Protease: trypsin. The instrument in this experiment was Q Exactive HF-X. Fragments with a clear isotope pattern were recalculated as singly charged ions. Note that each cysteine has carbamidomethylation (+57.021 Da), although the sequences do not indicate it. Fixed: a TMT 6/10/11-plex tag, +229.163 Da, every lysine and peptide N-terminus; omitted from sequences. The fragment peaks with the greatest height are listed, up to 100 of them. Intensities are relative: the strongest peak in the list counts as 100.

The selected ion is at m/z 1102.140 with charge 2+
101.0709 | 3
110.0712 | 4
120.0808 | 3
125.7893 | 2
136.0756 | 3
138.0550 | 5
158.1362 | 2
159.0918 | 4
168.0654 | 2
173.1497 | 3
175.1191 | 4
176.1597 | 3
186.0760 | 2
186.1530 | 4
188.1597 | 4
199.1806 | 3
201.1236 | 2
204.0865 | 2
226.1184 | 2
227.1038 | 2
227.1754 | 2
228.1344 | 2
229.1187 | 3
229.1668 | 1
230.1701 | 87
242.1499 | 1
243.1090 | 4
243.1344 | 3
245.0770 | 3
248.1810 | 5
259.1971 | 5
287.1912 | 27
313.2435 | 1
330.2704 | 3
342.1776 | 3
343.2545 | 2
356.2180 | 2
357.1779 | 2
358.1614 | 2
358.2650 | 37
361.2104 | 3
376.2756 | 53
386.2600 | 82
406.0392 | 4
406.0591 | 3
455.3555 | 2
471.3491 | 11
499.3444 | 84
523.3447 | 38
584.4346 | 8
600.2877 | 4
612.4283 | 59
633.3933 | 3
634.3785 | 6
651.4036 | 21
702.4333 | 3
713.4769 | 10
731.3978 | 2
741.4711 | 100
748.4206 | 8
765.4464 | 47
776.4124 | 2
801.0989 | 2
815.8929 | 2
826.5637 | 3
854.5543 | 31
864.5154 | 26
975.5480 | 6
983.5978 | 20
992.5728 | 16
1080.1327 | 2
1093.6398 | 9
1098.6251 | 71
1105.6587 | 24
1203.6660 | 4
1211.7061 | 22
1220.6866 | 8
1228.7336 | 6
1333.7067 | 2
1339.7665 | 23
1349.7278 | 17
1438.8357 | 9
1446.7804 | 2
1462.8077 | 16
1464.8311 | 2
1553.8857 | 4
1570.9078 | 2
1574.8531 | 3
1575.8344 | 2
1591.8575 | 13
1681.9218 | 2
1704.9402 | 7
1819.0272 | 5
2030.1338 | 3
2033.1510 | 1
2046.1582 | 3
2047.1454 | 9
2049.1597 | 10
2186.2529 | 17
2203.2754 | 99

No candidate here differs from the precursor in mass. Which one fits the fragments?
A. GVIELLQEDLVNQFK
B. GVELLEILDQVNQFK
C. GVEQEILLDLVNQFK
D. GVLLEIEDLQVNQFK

D, namely GVLLEIEDLQVNQFK. b and y ions matched to peaks: 15 for A, 15 for B, 9 for C and 23 for D.

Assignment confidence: 99%
Annotation: 101.0709 Q immonium; 120.0808 F immonium; 199.1806 int LL-CO; 201.1236 int DL-CO; 227.1754 int LL; 228.1344 int QV; 229.1187 int DL; 230.1701 intact tag; 242.1499 int LQ; 243.1090 int NQ; 243.1344 int LE; 245.0770 int ED; 259.1971 a1; 287.1912 b1; 342.1776 int QVN; 356.2180 int LLE; 357.1779 int DLQ; 358.1614 int IED; 358.2650 a2; 376.2756 y1; 386.2600 b2; 471.3491 a3; 499.3444 b3; 523.3447 y2; 584.4346 a4; 612.4283 b4; 633.3933 y3-H2O; 634.3785 y3-NH3; 651.4036 y3; 713.4769 a5; 741.4711 b5; 748.4206 y4-NH3; 765.4464 y4; 826.5637 a6; 854.5543 b6; 864.5154 y5; 975.5480 y6-NH3; 983.5978 b7; 992.5728 y6; 1098.6251 b8; 1105.6587 y7; 1203.6660 y8-NH3; 1211.7061 b9; 1220.6866 y8; 1339.7665 b10; 1349.7278 y9; 1438.8357 b11; 1462.8077 y10; 1591.8575 y11; 1704.9402 y12; 2203.2754 precursor